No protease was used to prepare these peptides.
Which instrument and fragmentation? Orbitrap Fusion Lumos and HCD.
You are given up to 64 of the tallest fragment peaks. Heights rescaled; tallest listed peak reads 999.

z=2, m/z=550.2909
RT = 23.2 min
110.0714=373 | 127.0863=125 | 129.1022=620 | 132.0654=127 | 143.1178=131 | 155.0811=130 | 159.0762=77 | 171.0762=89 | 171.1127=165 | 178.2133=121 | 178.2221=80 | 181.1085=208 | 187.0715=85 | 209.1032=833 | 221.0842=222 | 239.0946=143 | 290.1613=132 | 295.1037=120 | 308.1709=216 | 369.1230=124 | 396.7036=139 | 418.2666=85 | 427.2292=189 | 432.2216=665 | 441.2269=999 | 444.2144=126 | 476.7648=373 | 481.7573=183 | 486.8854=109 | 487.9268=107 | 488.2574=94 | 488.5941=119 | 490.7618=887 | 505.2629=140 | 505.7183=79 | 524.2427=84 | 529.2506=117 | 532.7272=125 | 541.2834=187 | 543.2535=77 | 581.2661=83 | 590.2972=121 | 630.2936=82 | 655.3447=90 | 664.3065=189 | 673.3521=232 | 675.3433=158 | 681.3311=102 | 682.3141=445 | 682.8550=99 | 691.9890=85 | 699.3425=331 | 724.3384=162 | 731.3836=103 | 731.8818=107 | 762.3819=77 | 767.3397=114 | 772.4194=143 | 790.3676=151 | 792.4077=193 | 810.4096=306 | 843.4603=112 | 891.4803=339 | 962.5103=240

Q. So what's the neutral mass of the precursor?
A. Applying (m/z − 1.00728) × 2 yields 1098.567 Da.

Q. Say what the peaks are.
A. y4 (418.2666), y8 (792.4077), y8 2+ (396.7036), y9 +V (891.4803), y10 +A (962.5103), y10 2+ (481.7573), b2 +HA (209.1032), b3 +V (308.1709), b5 +SE (524.2427), b6 +G (581.2661), b7 +T (682.3141), b8 +K (810.4096), b9 2+ +A (441.2269), b10 2+ +V (490.7618), b3-H2O (290.1613), b7-H2O (664.3065), b9-H2O 2+ (432.2216), a2 (181.1085), precursor-H2O 2+ (541.2834), int(AV-CO) (143.1178), int(GT) (159.0762), int(AV) (171.1127), int(EG) (187.0715), Imm-H (110.0714)

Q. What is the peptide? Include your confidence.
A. HAVSEGTKAVT [secure]

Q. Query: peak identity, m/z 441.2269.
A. The peak at m/z 441.2269 comes from b9 2+, that is, the first 9 residues (HAVSEGTKA), charge 2+.

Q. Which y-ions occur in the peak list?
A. y4, y8, y9 and y10.

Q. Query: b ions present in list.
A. b2, b3, b5, b6, b7, b8, b9 and b10.

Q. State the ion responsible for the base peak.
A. mz=441.2269; ion=b9 2+; description=the first 9 residues (HAVSEGTKA), charge 2+